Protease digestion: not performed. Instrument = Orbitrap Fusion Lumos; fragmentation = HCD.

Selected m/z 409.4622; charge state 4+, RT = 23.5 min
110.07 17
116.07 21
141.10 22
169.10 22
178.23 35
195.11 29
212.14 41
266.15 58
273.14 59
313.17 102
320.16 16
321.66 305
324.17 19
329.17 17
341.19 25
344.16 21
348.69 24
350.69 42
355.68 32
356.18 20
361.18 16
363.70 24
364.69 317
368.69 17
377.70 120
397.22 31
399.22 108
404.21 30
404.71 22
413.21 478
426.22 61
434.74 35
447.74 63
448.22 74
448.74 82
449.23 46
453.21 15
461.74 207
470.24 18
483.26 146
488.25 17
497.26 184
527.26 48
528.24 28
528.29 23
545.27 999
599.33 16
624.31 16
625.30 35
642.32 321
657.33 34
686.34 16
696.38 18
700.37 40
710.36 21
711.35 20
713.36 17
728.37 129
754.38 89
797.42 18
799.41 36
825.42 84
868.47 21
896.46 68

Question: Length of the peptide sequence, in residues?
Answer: Length: 15 residues.

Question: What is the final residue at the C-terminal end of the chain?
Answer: G = glycine.

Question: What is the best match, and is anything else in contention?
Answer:
1. KRQDEAPPAPPSREG: 0.99

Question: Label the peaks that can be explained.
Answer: 141.10 (int(AP-CO)), 169.10 (int(AP)), 195.11 (int(PP)), 266.15 (int(APP)), 273.14 (y5^2), 320.16 (b5-H2O^2), 321.66 (y6^2), 329.17 (b5^2), 341.19 (int(PSR)), 344.16 (y3-NH3), 355.68 (b6-H2O^2), 356.18 (b6-NH3^2), 361.18 (y3), 364.69 (b6^2), 404.21 (b7-H2O^2), 404.71 (b7-NH3^2), 413.21 (b7^2), 448.22 (y4), 461.74 (b8^2), 470.24 (int(PSRE)), 488.25 (b9-H2O^2), 497.26 (b9^2), 527.26 (y5-H2O), 528.24 (y5-NH3), 528.29 (b4), 545.27 (y5), 624.31 (y6-H2O), 642.32 (y6), 657.33 (b5), 700.37 (a6), 710.36 (b6-H2O), 711.35 (b6-NH3), 713.36 (y7), 728.37 (b6), 797.42 (a7), 825.42 (b7)

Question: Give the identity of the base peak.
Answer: What appears at m/z 545.27 is y5, namely the last 5 residues (PSREG), charge 1+.

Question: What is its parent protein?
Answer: Predicted protein (LOC123397836, F2E8C1, Hordeum vulgare), residues 106 to 120.

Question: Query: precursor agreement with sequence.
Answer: By calculation the m/z is 409.4616, which means an error of +1.5 ppm.